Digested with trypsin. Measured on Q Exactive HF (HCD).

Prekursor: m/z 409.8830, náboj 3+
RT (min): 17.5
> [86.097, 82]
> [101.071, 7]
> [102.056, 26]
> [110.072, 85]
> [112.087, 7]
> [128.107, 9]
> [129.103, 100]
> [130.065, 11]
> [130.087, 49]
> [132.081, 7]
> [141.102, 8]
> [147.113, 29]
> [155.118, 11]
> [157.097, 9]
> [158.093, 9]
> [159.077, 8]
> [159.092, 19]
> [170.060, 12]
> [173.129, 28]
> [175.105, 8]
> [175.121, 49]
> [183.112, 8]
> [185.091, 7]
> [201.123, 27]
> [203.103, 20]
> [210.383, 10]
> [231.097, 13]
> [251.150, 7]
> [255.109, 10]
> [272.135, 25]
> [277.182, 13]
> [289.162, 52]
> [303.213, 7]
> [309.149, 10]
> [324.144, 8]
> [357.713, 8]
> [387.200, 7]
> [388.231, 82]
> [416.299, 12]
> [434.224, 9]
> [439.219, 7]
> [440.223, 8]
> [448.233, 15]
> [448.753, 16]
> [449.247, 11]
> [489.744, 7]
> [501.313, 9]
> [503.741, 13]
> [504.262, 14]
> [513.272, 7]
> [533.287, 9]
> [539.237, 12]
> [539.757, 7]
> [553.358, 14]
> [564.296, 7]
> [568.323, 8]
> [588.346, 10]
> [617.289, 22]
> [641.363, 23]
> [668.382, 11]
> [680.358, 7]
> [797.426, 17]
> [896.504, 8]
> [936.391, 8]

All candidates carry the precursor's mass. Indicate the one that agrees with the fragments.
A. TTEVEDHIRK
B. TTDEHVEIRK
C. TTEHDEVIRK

A - TTEVEDHIRK.

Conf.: very strong, 99%
Matched peaks:
ion	m/z
imm(L/I)	86.097
imm(E)	102.056
imm(H)	110.072
imm(R-NH3)	112.087
y1-H2O+	129.103
y1-NH3+	130.087
y1+	147.113
a2+	175.105
b2-H2O+	185.091
b2+	203.103
y4++	277.182
y2+	303.213
y3+	416.299
y7++	448.753
y8-H2O++	504.262
y8++	513.272
y4+	553.358
y5+	668.382
y6+	797.426
y7+	896.504